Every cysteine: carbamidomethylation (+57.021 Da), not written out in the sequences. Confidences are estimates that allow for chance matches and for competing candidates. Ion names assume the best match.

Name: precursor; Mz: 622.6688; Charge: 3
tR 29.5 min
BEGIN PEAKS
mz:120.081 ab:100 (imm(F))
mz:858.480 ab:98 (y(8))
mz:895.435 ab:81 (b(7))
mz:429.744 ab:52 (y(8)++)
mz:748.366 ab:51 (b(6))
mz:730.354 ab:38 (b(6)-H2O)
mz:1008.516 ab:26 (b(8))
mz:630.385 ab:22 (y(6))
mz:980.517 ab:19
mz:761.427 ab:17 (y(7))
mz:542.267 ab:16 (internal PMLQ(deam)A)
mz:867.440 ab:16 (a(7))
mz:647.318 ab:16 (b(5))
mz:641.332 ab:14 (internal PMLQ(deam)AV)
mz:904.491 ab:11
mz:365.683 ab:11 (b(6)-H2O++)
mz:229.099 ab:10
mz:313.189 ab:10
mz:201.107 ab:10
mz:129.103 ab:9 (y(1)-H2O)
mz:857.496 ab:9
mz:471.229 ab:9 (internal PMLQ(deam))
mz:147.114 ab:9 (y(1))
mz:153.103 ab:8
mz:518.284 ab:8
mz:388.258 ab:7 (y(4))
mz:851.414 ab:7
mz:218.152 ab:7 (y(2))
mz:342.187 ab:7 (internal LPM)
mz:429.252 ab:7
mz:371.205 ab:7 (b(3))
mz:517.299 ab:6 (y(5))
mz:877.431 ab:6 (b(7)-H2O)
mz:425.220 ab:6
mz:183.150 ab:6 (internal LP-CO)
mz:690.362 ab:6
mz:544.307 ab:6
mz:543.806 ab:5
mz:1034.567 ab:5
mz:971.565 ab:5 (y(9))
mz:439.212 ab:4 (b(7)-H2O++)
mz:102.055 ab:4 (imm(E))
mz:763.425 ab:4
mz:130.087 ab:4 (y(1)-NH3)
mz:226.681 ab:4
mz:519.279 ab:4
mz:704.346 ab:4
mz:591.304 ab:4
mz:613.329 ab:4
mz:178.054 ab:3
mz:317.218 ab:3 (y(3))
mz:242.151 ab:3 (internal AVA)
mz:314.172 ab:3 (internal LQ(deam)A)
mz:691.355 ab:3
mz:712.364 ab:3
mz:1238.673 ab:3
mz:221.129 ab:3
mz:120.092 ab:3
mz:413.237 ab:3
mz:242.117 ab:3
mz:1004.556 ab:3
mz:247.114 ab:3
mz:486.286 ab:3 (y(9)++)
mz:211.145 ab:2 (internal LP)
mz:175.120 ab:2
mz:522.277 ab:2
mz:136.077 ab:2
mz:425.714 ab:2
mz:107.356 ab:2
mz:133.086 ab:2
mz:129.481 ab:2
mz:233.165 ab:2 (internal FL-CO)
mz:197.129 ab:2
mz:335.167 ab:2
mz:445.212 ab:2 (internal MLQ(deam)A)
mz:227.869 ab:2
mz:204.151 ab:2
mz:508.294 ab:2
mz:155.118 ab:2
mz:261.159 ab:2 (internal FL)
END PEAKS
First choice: RVDFETFLPMLQ(deam)AVAK (confidence 99%)
Modifications: deamidation on Q12
Molecular formula: C86H136N20O24S
Monoisotopic mass: 1864.9757 Da
Precursor error: +4.7 ppm
Explained intensity: 76%
Cleavages seen: 12 of 15
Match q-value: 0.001
Precursor neutral mass: 1864.985 Da
Stretches of unproven order: R1-D3, F4-E5

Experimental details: The analysed material came from Mus musculus. Recorded for this sample: strain: C2C12; material: cells; treatment: lactate; dose: 50 mM; extract: anti-lactyl-lysine immunoprecipitation. The enzyme used for digestion was trypsin. Run on Orbitrap Exploris 480, fragmented with HCD.